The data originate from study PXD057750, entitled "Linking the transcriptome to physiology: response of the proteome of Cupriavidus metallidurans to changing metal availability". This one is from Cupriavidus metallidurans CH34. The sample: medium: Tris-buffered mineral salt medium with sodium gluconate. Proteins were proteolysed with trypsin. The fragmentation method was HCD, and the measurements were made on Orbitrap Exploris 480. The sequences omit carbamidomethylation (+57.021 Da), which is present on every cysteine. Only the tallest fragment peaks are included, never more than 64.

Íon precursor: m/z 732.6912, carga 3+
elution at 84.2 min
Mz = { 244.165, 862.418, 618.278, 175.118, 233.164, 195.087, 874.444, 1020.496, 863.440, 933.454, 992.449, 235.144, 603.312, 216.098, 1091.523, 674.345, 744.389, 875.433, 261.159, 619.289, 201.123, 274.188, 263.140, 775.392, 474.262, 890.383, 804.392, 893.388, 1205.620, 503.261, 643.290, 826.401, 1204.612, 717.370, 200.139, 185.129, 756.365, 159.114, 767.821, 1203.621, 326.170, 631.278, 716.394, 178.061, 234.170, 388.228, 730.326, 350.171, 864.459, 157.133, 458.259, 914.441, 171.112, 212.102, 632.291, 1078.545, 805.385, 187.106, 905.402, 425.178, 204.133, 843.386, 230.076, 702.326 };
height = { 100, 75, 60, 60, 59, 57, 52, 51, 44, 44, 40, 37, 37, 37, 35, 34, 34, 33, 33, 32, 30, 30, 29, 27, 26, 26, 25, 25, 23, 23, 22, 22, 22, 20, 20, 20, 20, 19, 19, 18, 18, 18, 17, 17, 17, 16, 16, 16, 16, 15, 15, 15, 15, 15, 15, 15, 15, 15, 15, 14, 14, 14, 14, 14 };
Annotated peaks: {"862.418": "y8", "175.118": "y1", "1020.496": "y10", "933.454": "y9", "992.449": "b9", "235.144": "a2", "603.312": "y5", "1091.523": "y11", "674.345": "y6", "875.433": "y17++", "274.188": "y2", "263.140": "b2", "775.392": "y7", "474.262": "y4", "893.388": "b8", "1205.620": "y12 M+1", "643.290": "internal PCGTQV", "1204.612": "y12", "350.171": "b3"}
Sequences that fit: {"VYSPCGTQVLASASTAEAEVR": "99%"}
Chemical formula: C92H150N26O34S
Calculated monoisotopic mass: 2195.0528 Da
Precursor mass error: -0.5 ppm
Share of listed intensity explained: 37%
Specificity: one end was not made by the enzyme
Order taken from the database: V1-Y2, C5-Q8, A18-E19